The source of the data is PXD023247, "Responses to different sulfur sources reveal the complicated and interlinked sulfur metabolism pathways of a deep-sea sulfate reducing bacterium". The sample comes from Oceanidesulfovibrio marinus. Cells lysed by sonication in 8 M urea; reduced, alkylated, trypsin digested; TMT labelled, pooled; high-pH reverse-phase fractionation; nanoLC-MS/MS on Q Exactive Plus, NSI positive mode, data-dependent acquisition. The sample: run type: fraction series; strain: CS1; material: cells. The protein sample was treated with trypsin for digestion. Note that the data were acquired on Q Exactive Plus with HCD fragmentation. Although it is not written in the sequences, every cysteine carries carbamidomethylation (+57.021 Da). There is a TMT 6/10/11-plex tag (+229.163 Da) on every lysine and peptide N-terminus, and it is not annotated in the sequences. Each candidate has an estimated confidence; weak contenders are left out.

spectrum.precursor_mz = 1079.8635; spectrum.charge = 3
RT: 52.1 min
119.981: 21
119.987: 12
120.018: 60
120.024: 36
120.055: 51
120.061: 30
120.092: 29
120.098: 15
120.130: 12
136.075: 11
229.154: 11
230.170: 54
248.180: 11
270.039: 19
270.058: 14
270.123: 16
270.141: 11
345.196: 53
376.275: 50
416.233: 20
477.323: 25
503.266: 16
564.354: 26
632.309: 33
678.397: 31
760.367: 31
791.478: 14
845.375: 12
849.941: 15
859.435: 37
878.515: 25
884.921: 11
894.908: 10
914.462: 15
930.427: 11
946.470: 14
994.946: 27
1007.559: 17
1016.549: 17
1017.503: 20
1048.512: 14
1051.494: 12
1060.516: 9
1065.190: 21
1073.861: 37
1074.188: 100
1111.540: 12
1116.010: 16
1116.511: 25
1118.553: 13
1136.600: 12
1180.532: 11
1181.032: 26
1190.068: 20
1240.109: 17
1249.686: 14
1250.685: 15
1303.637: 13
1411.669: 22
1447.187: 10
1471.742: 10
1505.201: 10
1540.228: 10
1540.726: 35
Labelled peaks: no ion series assigned
Proposed sequence: none found
Neutral mass: 3236.569 Da